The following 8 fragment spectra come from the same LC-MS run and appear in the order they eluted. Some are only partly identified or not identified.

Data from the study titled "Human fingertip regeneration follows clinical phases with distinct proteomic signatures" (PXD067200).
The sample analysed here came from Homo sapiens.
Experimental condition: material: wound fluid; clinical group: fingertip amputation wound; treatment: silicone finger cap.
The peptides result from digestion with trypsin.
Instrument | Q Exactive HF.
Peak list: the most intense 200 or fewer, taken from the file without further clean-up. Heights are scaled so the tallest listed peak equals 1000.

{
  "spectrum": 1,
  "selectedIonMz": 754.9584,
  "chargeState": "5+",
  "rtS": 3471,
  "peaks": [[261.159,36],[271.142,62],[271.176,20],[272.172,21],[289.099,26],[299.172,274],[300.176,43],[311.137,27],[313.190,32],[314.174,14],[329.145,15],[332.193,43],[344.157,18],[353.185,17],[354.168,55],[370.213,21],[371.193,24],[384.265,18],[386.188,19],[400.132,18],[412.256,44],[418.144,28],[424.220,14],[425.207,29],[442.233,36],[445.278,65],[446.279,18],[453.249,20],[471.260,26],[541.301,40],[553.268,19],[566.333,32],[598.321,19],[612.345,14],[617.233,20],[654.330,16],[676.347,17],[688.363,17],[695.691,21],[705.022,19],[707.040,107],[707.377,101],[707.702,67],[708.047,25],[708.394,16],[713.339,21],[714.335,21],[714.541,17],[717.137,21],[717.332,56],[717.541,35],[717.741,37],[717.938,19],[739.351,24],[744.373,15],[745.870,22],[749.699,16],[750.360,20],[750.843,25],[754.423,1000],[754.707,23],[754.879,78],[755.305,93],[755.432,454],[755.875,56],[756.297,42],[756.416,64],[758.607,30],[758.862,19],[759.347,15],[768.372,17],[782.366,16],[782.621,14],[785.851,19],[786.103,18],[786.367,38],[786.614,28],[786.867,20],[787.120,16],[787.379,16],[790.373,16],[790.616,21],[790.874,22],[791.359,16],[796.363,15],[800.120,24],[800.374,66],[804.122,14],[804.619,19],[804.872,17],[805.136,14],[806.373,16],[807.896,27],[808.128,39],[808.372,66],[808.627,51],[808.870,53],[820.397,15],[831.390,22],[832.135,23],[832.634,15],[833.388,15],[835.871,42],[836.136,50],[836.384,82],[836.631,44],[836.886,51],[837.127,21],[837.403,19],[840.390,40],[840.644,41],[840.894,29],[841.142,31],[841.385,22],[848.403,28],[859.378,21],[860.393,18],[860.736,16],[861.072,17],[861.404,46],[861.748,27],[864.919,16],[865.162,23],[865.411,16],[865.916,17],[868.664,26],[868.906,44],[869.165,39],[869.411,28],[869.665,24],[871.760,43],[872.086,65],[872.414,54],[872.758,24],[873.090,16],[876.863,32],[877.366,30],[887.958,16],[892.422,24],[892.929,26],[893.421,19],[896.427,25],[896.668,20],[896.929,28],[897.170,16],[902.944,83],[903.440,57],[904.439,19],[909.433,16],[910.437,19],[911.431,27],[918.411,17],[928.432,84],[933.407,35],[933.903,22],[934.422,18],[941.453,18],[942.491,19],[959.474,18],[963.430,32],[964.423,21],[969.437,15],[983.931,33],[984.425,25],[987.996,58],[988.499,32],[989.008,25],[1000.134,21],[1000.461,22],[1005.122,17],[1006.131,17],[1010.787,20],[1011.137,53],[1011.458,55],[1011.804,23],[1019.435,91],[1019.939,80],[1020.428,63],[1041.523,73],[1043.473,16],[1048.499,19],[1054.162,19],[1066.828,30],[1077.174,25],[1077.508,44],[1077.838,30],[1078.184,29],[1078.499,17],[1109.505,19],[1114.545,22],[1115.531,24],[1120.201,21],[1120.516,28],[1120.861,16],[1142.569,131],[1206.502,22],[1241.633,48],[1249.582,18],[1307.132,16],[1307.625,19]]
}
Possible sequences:
  VAQLEAQC(cam)QEPC(cam)K(cm)DTVQIHDITGKDC(cam)QDIANK (very weak)
Neutral mass: 3769.756 Da
Marked peaks:
y2: 261.159
a3: 271.176
b3: 299.172
b3+i: 300.176
int(AQL): 313.190
int(LEA): 314.174
y3: 332.193
int(QLE-H2O): 353.185
int(QLE): 371.193
a4: 384.265
int(C(cam)QE-H2O): 400.132
b4: 412.256
int(C(cam)QE): 418.144
int(AQLE): 442.233
y4: 445.278
y4+i: 446.279
b5: 541.301
b6: 612.345
y6: 688.363
y13^2: 739.351
y14^2: 807.896
y7-NH3: 831.390
y7: 848.403
y8: 963.430
y25^3: 1011.137
b9-NH3: 1011.458
b28^3: 1109.505
y28^3: 1120.516
y11: 1249.582

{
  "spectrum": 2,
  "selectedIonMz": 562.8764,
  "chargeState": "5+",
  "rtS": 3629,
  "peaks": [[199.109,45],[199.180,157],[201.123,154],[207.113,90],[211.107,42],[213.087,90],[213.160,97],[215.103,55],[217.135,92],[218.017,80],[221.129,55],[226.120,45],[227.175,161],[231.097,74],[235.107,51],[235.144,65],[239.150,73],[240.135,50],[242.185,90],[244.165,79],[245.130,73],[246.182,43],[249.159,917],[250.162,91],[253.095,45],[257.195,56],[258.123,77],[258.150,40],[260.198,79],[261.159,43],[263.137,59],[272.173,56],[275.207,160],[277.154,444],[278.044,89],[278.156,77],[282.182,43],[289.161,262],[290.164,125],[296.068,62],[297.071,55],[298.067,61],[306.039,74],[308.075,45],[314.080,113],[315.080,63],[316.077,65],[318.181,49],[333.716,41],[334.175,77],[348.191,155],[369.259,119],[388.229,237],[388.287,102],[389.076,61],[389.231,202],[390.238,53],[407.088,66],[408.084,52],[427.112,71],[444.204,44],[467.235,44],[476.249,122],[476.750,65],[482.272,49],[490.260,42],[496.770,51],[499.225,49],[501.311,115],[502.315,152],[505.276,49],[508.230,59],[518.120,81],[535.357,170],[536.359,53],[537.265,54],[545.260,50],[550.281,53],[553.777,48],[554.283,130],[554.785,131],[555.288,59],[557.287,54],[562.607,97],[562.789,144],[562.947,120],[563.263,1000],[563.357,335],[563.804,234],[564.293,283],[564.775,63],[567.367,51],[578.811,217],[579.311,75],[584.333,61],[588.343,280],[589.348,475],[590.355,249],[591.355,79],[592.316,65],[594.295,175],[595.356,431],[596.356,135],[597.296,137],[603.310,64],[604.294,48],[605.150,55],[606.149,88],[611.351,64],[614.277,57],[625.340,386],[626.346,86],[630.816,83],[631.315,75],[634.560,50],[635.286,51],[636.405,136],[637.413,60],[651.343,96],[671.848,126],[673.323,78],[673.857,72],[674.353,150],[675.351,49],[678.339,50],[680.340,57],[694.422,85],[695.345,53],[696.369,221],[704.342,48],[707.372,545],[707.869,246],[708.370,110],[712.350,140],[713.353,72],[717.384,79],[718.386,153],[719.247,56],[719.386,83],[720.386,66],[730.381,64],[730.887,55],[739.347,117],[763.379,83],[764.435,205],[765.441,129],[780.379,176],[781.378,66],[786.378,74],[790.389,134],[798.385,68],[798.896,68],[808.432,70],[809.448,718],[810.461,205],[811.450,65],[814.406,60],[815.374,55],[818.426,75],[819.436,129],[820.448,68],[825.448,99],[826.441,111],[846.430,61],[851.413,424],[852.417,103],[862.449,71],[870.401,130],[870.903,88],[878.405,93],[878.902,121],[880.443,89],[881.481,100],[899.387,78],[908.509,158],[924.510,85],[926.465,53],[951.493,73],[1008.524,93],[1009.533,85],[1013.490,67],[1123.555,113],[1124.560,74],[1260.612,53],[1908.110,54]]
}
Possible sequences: unassigned
Neutral mass: 2809.346 Da

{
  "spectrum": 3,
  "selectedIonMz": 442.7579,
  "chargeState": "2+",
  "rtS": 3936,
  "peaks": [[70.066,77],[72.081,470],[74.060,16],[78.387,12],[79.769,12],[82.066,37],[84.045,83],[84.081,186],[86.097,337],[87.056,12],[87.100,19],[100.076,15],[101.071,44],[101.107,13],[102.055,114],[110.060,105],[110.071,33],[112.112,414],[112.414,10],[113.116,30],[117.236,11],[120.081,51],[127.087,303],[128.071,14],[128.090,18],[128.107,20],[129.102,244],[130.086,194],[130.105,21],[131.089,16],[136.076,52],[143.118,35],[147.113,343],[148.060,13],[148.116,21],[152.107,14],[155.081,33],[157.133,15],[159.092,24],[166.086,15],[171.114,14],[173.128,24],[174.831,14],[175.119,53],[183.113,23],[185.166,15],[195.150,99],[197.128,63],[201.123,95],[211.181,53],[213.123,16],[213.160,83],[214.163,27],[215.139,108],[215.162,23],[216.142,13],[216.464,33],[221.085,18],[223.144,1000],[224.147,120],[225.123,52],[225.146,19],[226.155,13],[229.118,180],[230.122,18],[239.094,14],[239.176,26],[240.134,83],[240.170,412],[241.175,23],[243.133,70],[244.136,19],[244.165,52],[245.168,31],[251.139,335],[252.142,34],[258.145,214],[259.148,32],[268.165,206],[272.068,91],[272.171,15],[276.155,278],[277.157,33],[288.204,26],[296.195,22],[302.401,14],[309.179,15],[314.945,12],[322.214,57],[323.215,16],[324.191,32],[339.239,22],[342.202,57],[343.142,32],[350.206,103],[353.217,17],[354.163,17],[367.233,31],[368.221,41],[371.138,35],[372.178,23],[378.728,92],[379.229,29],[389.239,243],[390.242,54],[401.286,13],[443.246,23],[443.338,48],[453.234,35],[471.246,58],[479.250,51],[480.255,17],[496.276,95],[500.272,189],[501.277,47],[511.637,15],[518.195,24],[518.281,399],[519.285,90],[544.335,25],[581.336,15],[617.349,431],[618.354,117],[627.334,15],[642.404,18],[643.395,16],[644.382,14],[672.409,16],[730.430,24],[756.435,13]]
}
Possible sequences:
  (+26)-QLVEIEK (strong)
Theoretical neutral mass: 883.5015 Da; Neutral mass: 883.501 Da
Marked peaks:
imm. V: 72.081
imm. E-H2O: 84.045
imm. K-NH3: 84.081
imm. L/I: 86.097
imm. L/I+i: 87.100
imm. Q: 101.071
imm. K: 101.107
imm. E: 102.055
a1: 127.087
a1+i: 128.090
y1-H2O: 129.102
y1-NH3: 130.086
y1-H2O+i: 130.105
y1-NH3+i: 131.089
y1: 147.113
y1+i: 148.116
b1: 155.081
int(LV-CO): 185.166
int(VE-CO): 201.123
int(LV): 213.160
int(LV)+i: 214.163
int(EI-CO): 215.139
int(EI-CO)+i: 216.142
int(EI-H2O): 225.123
int(VE): 229.118
int(VE)+i: 230.122
a2: 240.170
a2+i: 241.175
int(EI): 243.133
int(EI)+i: 244.136
b2-NH3: 251.139
b2-NH3+i: 252.142
y2-H2O: 258.145
y2-H2O+i: 259.148
b2: 268.165
y2: 276.155
y2+i: 277.157
y5^2: 309.179
int(LVE-H2O): 324.191
a3: 339.239
int(LVE): 342.202
b3-NH3: 350.206
int(EIE-H2O): 354.163
b3: 367.233
int(EIE): 372.178
y3: 389.239
y3+i: 390.242
int(VEIE): 471.246
b4-NH3: 479.250
b4-NH3+i: 480.255
b4: 496.276
y4-H2O: 500.272
y4-H2O+i: 501.277
y4: 518.281
y4+i: 519.285
y5: 617.349
y5+i: 618.354
y6: 730.430

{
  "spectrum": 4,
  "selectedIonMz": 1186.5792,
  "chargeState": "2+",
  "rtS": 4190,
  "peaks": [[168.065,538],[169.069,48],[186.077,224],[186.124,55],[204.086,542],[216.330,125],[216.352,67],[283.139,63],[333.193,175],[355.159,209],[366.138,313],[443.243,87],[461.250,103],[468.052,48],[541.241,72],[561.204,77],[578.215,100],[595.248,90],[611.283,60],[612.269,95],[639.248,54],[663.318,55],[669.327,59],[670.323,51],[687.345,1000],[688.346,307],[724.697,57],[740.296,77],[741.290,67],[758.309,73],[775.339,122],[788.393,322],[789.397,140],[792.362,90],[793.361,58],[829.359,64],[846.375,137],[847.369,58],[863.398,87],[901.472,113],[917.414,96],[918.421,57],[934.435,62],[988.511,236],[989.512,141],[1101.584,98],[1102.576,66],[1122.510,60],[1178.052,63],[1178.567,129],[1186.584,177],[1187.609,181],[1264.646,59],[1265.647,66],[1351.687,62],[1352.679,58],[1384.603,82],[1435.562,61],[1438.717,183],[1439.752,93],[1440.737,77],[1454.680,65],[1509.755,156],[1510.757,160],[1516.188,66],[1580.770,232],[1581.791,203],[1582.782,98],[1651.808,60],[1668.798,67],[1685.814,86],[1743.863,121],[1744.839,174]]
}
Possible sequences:
  QSNNK(cam)YAASSYLSLTPEQWK (moderate)
  (cam)-QSNNKYAASSYLSLTPEQWK (very weak)
Neutral mass: 2371.144 Da
Marked peaks, taking the likeliest candidate:
y2: 333.193
int(PEQ): 355.159
y3: 461.250
int(PEQW): 541.241
b5-H2O: 611.283
b5-NH3: 612.269
y5-H2O: 669.327
y5: 687.345
y5+i: 688.346
b6-NH3: 775.339
y6: 788.393
y6+i: 789.397
b6: 792.362
b6+i: 793.361
b7-NH3: 846.375
b7: 863.398
y7: 901.472
b8-NH3: 917.414
b8-NH3+i: 918.421
b8: 934.435
y8: 988.511
y8+i: 989.512
y9: 1101.584
prec-NH3^2: 1178.052
prec^2: 1186.584
y10: 1264.646
y10+i: 1265.647
y11: 1351.687
y11+i: 1352.679
y12: 1438.717
y13: 1509.755
y13+i: 1510.757
b15-NH3: 1668.798
b15: 1685.814
y15: 1743.863

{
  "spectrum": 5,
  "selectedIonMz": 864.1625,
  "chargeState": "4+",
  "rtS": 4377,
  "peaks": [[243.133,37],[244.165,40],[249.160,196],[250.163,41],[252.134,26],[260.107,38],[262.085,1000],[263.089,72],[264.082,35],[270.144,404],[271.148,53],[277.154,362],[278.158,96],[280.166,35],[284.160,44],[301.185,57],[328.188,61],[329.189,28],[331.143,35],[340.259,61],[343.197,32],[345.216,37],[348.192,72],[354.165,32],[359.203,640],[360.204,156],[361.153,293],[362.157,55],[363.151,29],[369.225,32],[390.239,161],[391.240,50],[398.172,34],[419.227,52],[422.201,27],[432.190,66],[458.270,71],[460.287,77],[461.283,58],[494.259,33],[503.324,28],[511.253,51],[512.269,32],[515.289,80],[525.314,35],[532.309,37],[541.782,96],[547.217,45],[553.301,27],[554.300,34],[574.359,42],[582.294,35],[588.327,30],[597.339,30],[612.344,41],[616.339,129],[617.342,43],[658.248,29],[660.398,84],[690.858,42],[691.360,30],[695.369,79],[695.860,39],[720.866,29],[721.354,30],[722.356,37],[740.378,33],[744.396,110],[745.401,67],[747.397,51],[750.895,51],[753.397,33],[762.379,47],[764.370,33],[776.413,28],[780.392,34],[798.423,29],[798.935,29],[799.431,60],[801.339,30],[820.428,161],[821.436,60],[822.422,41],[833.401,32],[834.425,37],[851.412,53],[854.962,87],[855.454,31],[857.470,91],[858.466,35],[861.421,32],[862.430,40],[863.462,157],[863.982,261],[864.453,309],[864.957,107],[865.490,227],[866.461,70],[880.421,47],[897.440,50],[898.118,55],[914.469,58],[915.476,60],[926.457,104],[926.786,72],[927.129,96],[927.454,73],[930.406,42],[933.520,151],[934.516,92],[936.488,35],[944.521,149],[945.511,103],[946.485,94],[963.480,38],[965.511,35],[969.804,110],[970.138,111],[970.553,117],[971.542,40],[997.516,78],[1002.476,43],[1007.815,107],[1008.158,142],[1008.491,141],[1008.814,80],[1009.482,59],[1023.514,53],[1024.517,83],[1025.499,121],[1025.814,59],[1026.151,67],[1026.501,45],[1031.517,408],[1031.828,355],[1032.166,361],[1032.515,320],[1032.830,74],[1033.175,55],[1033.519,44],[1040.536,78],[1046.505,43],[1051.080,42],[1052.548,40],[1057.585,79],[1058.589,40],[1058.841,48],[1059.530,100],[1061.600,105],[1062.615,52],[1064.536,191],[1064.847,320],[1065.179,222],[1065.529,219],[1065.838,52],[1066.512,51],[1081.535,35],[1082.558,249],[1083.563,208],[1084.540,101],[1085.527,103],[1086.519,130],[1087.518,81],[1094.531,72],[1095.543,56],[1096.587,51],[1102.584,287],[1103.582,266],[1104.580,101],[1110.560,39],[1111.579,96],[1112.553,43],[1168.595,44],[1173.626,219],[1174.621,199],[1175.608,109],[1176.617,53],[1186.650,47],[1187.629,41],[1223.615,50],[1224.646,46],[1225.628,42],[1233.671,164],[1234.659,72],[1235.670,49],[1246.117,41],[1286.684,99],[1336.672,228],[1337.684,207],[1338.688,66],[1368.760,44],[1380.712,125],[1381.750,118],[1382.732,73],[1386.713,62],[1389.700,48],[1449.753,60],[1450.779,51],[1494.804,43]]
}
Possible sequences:
  TC(cam)VADESAENC(cam)DK(ac)SLHTLFGDKLC(cam)TVATLR (very weak)
Neutral mass: 3452.621 Da
Marked peaks:
b2: 262.085
b2+i: 263.089
int(C(cam)VA): 331.143
b3: 361.153
b3+i: 362.157
int(TLFG): 419.227
b4: 432.190
y4: 460.287
b5: 547.217
b6-H2O: 658.248
y6: 660.398
y12^2: 690.858
y12^2+i: 691.360
y13^2: 747.397
y7: 820.428
y7+i: 821.436
y15-H2O^2: 857.470
y15^2: 866.461
y8: 933.520
y8+i: 934.516
y25^3: 969.804
y25^3+i: 970.138
y27^3: 1031.828
y27^3+i: 1032.166
y9: 1061.600
y28^3: 1064.847
y28^3+i: 1065.179
y11: 1233.671
y21^2: 1246.117
y12: 1380.712
y24^2: 1389.700

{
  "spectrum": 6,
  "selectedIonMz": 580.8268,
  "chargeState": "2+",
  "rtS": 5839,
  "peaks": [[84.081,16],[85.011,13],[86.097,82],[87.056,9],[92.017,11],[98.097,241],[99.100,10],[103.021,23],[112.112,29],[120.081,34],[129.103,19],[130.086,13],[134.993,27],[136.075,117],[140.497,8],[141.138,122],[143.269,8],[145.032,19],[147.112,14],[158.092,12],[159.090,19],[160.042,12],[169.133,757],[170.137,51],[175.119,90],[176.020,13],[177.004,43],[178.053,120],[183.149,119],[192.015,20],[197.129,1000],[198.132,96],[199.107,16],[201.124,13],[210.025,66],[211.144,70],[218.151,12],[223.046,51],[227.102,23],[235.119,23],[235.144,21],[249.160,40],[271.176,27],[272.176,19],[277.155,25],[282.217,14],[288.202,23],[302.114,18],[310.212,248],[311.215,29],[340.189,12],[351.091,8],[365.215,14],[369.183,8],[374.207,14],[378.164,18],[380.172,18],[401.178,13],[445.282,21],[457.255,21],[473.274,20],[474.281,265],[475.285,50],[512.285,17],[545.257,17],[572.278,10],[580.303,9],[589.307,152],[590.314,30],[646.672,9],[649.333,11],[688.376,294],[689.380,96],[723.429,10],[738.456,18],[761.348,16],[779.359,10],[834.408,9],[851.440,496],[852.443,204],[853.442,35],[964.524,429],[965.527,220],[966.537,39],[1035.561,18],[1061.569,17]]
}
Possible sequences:
  (+26)-VALYVDWIR (strong)
Theoretical neutral mass: 1159.6390 Da; From protein: Myeloblastin (PRTN3, P24158); Species: Homo sapiens; Neutral mass: 1159.639 Da
Marked peaks:
imm. L/I: 86.097
a1: 98.097
a1+i: 99.100
imm. Y: 136.075
y1-NH3: 158.092
imm. W: 159.090
a2: 169.133
a2+i: 170.137
y1: 175.119
b2: 197.129
b2+i: 198.132
int(LY-CO): 249.160
y2-NH3: 271.176
int(LY): 277.155
a3: 282.217
y2: 288.202
int(DW): 302.114
b3: 310.212
b3+i: 311.215
int(YVD): 378.164
a4: 445.282
y3-NH3: 457.255
b4: 473.274
y3: 474.281
y3+i: 475.285
y4-NH3: 572.278
y4: 589.307
y4+i: 590.314
y5: 688.376
y5+i: 689.380
y6-NH3: 834.408
y6: 851.440
y6+i: 852.443
y6+2i: 853.442
y7: 964.524
y7+i: 965.527
y7+2i: 966.537
y8: 1035.561

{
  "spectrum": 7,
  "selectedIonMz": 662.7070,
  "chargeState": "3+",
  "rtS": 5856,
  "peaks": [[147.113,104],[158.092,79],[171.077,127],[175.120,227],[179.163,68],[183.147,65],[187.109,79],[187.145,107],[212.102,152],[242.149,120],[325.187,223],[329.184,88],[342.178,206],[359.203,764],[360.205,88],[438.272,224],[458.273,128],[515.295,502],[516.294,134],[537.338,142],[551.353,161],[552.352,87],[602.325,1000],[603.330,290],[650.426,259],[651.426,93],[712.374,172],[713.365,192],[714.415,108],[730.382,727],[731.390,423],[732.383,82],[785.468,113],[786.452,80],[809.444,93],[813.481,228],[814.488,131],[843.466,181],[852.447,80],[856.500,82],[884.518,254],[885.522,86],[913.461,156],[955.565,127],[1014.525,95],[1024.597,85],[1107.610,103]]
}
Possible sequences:
  APK(fo)LLIYAASSLQSGVPSR (weak)
  (fo)-APKLLIYAASSLQSGVPSR (very weak)
Neutral mass: 1985.099 Da
Marked peaks, taking the likeliest candidate:
y1-NH3: 158.092
y1: 175.120
int(LQ): 242.149
b3: 325.187
int(SLQ): 329.184
y3-NH3: 342.178
y3: 359.203
y3+i: 360.205
b4: 438.272
y4: 458.273
y5: 515.295
y5+i: 516.294
b5: 551.353
b5+i: 552.352
y6: 602.325
y6+i: 603.330
y7-H2O: 712.374
y7-NH3: 713.365
y7: 730.382
y7+i: 731.390
y8: 843.466
y9-NH3: 913.461

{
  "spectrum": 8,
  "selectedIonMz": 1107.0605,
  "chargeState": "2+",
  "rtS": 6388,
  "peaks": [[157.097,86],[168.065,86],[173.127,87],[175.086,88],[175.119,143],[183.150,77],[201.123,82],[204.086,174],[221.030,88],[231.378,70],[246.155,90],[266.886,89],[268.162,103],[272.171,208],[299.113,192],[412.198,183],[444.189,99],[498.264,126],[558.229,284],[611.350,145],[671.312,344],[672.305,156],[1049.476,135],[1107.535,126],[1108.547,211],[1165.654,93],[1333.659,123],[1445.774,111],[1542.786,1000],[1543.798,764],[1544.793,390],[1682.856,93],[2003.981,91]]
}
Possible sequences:
  (ac)-SAGWNIPIGLLYC(cam)DLPEPR (strong)
Chemical formula: C101H153N25O29S; Theoretical neutral mass: 2212.0987 Da; From protein: Serotransferrin (TF, P02787); Species: Homo sapiens; Neutral mass: 2212.106 Da
Marked peaks:
y1: 175.119
y2: 272.171
b4: 444.189
y4: 498.264
b5: 558.229
y5: 611.350
b6: 671.312
y8: 1049.476
y12: 1445.774
y13: 1542.786
y13+i: 1543.798
y13+2i: 1544.793